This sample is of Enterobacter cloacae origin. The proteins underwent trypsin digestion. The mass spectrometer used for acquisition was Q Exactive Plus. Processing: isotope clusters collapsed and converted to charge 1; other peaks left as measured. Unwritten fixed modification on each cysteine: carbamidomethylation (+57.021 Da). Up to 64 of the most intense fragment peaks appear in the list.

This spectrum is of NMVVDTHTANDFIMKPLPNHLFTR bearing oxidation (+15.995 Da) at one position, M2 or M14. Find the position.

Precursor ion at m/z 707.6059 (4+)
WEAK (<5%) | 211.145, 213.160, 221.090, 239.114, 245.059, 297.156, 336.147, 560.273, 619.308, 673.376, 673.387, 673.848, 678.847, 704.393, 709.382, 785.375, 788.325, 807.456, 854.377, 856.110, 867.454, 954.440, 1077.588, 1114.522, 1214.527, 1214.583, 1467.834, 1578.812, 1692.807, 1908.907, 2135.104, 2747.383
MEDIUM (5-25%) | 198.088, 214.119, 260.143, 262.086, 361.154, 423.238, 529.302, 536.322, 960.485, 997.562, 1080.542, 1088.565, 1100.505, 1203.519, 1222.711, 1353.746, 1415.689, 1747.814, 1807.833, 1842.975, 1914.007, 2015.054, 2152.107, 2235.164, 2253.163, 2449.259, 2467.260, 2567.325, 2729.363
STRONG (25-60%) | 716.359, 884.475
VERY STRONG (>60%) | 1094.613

The residue carrying it is M2: NM(ox)VVDTHTANDFIMKPLPNHLFTR. Modification at M2 explains b2 at 262.086, y17 at 2015.054 and y21 at 2467.260; modification at M14 does not.

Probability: 99%
Peaks accounted for:
| m/z | ion |
|---|---|
| 423.238 | y3 +FTR |
| 536.322 | y4 +L |
| 673.376 | y5 +H |
| 884.475 | y7 +PN |
| 997.562 | y8 +L |
| 1094.613 | y9 +P |
| 1222.711 | y10 +K |
| 1353.746 | y11 +M |
| 807.456 | y13++ +FI |
| 1842.975 | y15 +ND |
| 1914.007 | y16 +A |
| 2015.054 | y17 +T |
| 2152.107 | y18 +H |
| 2253.163 | y19 +T |
| 2467.260 | y21 +VD |
| 856.110 | y22+++ +V |
| 262.086 | b2 +NM(ox) |
| 361.154 | b3 +V |
| 1214.527 | b11 |
| 867.454 | y7-NH3 |
| 1077.588 | y9-NH3 |
| 2135.104 | y18-NH3 |
| 2235.164 | y19-H2O |
| 2449.259 | y21-H2O |
| 198.088 | b2-CH4SO |
| 245.059 | b2-NH3 |
| 297.156 | b3-CH4SO |
| 211.145 | internal PL |
| 239.114 | internal TH |
| 260.143 | internal MK |